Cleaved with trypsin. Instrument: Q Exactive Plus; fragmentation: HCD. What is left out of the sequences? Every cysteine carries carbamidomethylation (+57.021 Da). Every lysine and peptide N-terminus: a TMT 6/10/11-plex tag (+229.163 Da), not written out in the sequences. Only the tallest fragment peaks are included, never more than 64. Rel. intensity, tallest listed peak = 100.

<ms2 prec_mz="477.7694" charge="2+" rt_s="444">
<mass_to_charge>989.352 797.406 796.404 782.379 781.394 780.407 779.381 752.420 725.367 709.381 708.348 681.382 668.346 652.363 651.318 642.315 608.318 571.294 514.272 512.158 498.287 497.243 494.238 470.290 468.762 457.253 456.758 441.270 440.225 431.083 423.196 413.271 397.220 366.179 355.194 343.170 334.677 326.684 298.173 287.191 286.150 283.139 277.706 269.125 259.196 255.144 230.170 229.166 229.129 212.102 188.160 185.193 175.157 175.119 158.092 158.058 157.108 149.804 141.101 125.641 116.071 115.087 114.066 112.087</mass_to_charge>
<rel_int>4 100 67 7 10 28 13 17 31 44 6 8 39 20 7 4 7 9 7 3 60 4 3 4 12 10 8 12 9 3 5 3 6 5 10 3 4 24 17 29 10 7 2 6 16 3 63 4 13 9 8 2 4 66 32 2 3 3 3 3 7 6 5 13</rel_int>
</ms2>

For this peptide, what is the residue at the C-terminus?
It is arginine (R).

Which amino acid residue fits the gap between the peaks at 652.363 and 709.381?
The match is glycine (G): gap 57.018, residue mass 57.021.

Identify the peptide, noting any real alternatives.
- GPGGPGGAR (prob. 0.99)

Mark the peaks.
imm(R-17) 112.087 | y1-18 157.108 | y1-17 158.092 | y1 175.119 | int. PGG 212.102 | y5(2+) 229.129 | whole tag 230.170 | a1 259.196 | int. GGPG 269.125 | int. PGGA 283.139 | y7(2+) 286.150 | b1 287.191 | y8(2+) 334.677 | y4-17 343.170 | int. PGGPG 366.179 | a3 413.271 | int. PGGPGG 423.196 | y5-17 440.225 | b3 441.270 | y5 457.253 | prec-18(2+) 468.762 | a4 470.290 | y6-17 497.243 | b4 498.287 | y6 514.272 | y7 571.294 | y8-17 651.318 | b6 652.363 | y8 668.346 | a7 681.382 | b7 709.381

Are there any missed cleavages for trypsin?
Zero missed sites.

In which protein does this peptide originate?
KH domain-containing, RNA-binding, signal transduction-associated protein 1 (KHDRBS1, A0A8V0YTR7), residues 49 to 57.

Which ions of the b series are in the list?
b1, b3, b4, b6 and b7.